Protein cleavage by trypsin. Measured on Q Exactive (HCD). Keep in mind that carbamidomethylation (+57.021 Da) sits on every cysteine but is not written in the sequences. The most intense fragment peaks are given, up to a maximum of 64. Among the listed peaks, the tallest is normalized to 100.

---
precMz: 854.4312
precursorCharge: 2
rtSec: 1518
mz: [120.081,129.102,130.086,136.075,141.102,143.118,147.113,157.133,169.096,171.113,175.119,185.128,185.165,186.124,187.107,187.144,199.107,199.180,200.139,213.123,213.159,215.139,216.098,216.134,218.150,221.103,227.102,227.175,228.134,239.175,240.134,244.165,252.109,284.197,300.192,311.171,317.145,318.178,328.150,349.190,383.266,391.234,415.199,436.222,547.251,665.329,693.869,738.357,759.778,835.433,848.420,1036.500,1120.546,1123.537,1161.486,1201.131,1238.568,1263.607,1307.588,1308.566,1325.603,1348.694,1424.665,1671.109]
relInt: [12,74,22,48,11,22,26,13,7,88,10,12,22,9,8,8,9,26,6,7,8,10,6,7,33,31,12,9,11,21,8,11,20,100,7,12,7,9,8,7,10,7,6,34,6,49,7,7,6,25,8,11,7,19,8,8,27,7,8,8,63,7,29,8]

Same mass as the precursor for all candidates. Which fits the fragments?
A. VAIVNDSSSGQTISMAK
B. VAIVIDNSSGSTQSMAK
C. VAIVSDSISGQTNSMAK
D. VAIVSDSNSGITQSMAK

Option D.

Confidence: 0.99
Fragment annotation:
b3+ 284.197
b2+ 171.113
y1-H2O+ 129.102
y13+ 1325.603
y6+ 665.329
y4+ 436.222
y2+ 218.150
y14+ 1424.665
y12+ 1238.568
y1+ 147.113
y8+ 835.433
a2+ 143.118
y1-NH3+ 130.086
internal-IV-CO 185.165
y11+ 1123.537
internal-AI-CO 157.133
internal-AI 185.128
y10+ 1036.500
internal-IT 215.139
b4+ 383.266
internal-IT-CO 187.144
internal-VS 187.107
y13-H2O+ 1307.588
internal-IV 213.159
y13-NH3+ 1308.566
internal-IVS 300.192
internal-VS-H2O 169.096
y3+ 349.190
internal-TQS 317.145
y5-NH3+ 547.251
internal-QS 216.098
y2-H2O+ 200.139